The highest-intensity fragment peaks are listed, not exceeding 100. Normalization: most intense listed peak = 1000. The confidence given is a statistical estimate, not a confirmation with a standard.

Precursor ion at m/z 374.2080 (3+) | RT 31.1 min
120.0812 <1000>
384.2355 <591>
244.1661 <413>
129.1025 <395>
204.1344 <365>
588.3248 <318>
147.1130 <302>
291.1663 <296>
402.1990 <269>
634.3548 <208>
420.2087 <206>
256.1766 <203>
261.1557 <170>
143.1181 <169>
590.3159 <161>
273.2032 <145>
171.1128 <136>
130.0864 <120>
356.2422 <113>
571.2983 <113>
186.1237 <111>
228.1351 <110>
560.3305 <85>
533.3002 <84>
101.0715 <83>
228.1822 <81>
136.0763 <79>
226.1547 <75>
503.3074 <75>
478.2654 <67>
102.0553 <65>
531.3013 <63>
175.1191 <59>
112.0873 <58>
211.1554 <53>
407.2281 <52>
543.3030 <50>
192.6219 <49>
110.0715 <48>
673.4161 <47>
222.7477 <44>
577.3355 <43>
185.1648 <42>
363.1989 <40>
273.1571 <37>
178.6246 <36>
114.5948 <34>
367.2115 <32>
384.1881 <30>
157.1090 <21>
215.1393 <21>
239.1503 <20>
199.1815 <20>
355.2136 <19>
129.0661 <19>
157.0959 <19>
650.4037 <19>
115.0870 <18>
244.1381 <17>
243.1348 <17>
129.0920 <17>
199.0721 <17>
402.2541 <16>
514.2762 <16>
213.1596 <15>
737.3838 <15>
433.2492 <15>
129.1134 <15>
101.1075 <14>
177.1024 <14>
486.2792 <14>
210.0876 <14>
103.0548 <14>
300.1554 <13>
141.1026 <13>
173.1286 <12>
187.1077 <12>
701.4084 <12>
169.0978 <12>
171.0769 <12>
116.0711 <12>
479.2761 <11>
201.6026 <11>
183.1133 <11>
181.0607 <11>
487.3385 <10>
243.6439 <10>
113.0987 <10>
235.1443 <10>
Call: RVQFGIESGK - 0.99
Calculated mass: 1119.6037 Da
Error: -1.3 ppm
Bonds covered: 8 of 9
Protein: Pyruvate kinase PKLR (PKLR, P30613)
Species: Homo sapiens
Assigned peaks: immonium F at 120.08; b3 at 384.24; y1-H2O at 129.10; y2 at 204.13; b5 at 588.32; y1 at 147.11; y3 at 291.17; y4-H2O at 402.20; y4 at 420.21; b2 at 256.18; internal GI-CO at 143.12; y6 at 590.32; internal GI at 171.11; y1-NH3 at 130.09; a3 at 356.24; b5-NH3 at 571.30; y2-H2O at 186.12; internal VQ at 228.14; a5 at 560.33; immonium Q at 101.07; a2 at 228.18; a4 at 503.31; immonium E at 102.06; b4 at 531.30; immonium R-NH3 at 112.09; b3 2+ at 192.62; a6 at 673.42; y3-H2O at 273.16; b3-NH3 at 367.21; internal IE-CO at 215.14; b2-NH3 at 239.15; internal IE at 243.13; b4-NH3 at 514.28; y7 at 737.38; a1 at 129.11; immonium K at 101.11; internal GIE at 300.16; y2-NH3 at 187.11; b6 at 701.41; y4-H2O 2+ at 201.60

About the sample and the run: Sampled organism(s): Homo sapiens. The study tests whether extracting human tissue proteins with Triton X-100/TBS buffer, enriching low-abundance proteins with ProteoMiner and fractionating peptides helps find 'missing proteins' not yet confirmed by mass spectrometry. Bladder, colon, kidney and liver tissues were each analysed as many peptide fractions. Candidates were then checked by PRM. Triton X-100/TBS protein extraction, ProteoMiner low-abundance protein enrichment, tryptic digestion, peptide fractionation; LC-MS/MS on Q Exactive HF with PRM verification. Recorded for this sample: material: liver tissue; method: LC-MS/MS, Q Exactive HF. Digestion: trypsin. Fragmentation: HCD.